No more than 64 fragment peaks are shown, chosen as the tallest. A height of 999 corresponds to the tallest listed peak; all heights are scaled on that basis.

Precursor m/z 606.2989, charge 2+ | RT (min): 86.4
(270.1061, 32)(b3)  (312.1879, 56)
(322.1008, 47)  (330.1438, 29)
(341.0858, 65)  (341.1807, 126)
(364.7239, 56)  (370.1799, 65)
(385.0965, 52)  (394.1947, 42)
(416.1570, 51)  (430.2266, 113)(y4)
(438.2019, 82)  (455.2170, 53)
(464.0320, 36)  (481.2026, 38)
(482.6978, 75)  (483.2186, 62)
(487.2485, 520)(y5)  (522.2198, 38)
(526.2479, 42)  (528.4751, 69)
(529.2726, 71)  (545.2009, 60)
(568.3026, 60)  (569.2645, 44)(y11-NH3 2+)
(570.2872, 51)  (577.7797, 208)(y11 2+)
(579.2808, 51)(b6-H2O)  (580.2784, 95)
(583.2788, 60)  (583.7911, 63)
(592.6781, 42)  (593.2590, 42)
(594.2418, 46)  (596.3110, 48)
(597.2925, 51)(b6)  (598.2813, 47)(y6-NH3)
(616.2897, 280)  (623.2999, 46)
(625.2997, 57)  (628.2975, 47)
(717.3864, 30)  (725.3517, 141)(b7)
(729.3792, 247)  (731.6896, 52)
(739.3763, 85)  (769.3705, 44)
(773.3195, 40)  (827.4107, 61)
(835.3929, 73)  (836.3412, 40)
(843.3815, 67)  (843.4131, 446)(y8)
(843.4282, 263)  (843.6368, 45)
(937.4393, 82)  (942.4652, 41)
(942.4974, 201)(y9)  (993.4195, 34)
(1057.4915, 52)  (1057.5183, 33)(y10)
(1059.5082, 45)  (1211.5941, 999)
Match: GPDVDLQGPEGK
Assignment confidence: 0.99
PTMs: none
Molecular formula: C51H82N14O20
Precursor mass error: +0.2 ppm
Explained intensity: 30%
Bond coverage: 7 of 11
Specificity: one end was not made by the enzyme

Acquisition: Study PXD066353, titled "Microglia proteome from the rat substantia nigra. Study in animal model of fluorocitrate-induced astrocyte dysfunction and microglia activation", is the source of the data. The sample material stems from Rattus norvegicus. Protein digestion was performed with trypsin. Spectra from timsTOF Pro 2.